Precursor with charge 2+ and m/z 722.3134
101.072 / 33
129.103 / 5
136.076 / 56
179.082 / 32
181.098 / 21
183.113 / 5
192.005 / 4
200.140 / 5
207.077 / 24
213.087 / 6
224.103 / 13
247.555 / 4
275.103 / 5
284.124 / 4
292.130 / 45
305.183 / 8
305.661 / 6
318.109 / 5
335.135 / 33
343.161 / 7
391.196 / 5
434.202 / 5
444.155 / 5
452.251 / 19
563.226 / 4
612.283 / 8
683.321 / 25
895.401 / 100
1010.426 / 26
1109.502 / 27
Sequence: (+43.01)-YQVDPDAC(+57.02)FSAK (prob. 85%)
Formula: C62H90N16O22S; Monoisotopic mass: 1442.6136 Da; Precursor mass error: -1.0 ppm; Bond coverage: 8 of 11; Protein: Non-selective voltage-gated ion channel VDAC1 (Vdac1, Q60932); Species: Mus musculus; Measured neutral mass: 1442.612 Da
Peak labels:
305.183 y3
452.251 y4
612.283 y5
683.321 y6
895.401 y8
1010.426 y9
1109.502 y10
207.077 b1
335.135 b2
434.202 b3
129.103 y1-H2O
200.140 y2-H2O
318.109 b2-NH3
179.082 a1
213.087 int DP
284.124 int PDA
343.161 int QVD
444.155 int PDAC(+57.02)
101.072 imm Q
136.076 imm Y

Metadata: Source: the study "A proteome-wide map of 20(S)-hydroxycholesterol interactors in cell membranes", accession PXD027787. The sample comes from Mus musculus. Digestion of the proteins employed trypsin. For these spectra the fragmentation method was HCD.